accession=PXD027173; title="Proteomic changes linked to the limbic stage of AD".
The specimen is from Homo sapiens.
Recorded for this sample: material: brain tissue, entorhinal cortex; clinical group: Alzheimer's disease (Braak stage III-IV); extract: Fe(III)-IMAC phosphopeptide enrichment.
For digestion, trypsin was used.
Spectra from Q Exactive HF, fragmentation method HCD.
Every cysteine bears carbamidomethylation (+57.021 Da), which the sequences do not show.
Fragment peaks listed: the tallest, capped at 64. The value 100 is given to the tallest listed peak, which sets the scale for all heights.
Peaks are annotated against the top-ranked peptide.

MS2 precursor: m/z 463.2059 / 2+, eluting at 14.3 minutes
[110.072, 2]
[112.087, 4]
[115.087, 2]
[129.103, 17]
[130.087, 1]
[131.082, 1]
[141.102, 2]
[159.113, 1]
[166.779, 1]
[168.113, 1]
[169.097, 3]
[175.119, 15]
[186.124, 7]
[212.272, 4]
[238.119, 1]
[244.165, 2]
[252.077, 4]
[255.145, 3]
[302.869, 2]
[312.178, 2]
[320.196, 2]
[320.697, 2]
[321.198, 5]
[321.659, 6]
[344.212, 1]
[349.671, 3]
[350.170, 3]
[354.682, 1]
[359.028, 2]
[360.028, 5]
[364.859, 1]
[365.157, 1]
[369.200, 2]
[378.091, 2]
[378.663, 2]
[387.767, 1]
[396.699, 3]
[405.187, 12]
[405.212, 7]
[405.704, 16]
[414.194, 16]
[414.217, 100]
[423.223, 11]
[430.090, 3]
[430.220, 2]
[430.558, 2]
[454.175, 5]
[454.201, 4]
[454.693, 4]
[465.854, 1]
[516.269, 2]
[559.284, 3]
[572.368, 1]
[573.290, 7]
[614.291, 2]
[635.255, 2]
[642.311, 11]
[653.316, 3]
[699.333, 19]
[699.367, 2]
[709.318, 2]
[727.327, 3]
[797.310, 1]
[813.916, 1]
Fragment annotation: 414.22 is precursor-H3PO4++; 699.33 is y7-H3PO4; 175.12 is y1; 642.31 is y6-H3PO4; 186.12 is b2; 573.29 is y5; 321.66 is y6-H3PO4++; 454.69 is precursor-NH3++; 112.09 is imm(R-NH3); 454.20 is precursor-H2O++; 169.10 is b2-NH3; 350.17 is y7-H3PO4++; 653.32 is b7-H3PO4; 255.15 is b3-H3PO4; 369.20 is y3; 110.07 is imm(H); 312.18 is y2; 516.27 is y4; 168.11 is b2-H2O; 797.31 is y7
Matches:
#1 KGS(+79.97)GFGHR (confident)
Theoretical neutral mass: 924.3967 Da; Protein: Gap junction beta-1 protein (GJB1, P08034); Location: 231-238; Taxon: Homo sapiens; Residues the ladder does not order: none